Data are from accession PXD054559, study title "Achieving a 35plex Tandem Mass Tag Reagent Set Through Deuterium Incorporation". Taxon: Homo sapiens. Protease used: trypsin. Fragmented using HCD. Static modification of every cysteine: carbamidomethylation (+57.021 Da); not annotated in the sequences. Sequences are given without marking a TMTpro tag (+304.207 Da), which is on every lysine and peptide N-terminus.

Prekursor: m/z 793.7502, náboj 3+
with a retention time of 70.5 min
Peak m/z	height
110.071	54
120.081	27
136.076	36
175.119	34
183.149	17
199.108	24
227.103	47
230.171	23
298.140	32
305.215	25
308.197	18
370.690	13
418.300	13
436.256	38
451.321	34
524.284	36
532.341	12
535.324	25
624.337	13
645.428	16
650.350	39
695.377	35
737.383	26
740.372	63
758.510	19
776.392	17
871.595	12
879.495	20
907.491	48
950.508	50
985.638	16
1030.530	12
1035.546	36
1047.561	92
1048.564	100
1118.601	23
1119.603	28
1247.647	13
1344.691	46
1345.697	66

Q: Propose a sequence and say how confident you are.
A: MVDSGIQPEAPPLPAAYYR [99%]

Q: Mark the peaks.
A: 1048.56: y9 M+1, 1047.56: y9, 1345.70: y12 M+1, 740.37: y6, 950.51: y8, 907.49: b6, 227.10: int PE, 1344.69: y12, 650.35: b3, 436.26: b1, 524.28: y9++, 136.08: immonium Y, 1035.55: b7, 175.12: y1, 298.14: int PEA, 1119.60: y10 M+1, 737.38: b4, 535.32: b2, 305.22: whole tag, 199.11: int PE-CO, 1118.60: y10, 879.50: a6, 308.20: int PPL, 776.39: b5-H2O, 370.69: y6++, 1247.65: y11, 1030.53: y9-NH3

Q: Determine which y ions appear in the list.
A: y1, y6, y8, y9, y10, y11 and y12.

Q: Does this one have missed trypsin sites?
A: Missed cleavages: none.